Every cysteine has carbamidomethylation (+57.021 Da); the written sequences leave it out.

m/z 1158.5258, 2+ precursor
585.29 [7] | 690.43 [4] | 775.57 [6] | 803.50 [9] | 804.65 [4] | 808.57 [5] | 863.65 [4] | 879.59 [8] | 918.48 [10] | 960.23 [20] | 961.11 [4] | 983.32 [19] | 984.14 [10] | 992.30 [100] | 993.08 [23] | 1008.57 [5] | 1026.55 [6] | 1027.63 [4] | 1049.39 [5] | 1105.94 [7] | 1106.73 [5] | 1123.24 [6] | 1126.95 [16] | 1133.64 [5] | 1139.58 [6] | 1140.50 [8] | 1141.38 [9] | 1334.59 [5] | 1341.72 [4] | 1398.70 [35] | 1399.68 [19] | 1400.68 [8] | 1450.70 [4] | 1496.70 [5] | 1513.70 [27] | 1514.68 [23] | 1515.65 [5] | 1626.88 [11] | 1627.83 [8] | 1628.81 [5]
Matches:
#1 YGIPCVLN(deam)GSDLM(ox)ACAQTGSGK 90%
Molecular formula: C95H154N26O35S3
Theoretical neutral mass: 2315.0232 Da
Mass error: +6.0 ppm
Backbone bonds with an ion: 10 of 21
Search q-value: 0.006
Source protein: Probable eukaryotic initiation factor 4A (LINF_320009100, A0A6L0XLA9)
Residues: 162-183
Measured neutral mass: 2315.037 Da
What each peak is:
690.43: b6
775.57: a7
803.50: b7
804.65: b7 iso1
808.57: y8
863.65: y17++
879.59: y9
918.48: b8
992.30: y19++
1008.57: y10-H2O
1026.55: y10
1027.63: y10 iso1
1139.58: y11
1341.72: y13
1398.70: y14
1399.68: y14 iso1
1496.70: y15-NH3
1513.70: y15
1514.68: y15 iso1
1626.88: y16
1627.83: y16 iso1

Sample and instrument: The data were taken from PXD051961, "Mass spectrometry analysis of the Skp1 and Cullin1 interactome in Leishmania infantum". The sample material stems from Leishmania infantum. Conditions of this sample: material: promastigote cells; genotype: 3xmyc-mCherry::CUL1 tagged; treatment: anti-myc pull-down, bait CUL1; extract: anti-myc immunoprecipitate, on-bead tryptic digest. The peptides result from digestion with trypsin. Instrument and fragmentation method: LTQ Orbitrap Velos, CID. Fragment tolerance: 0.5 m/z.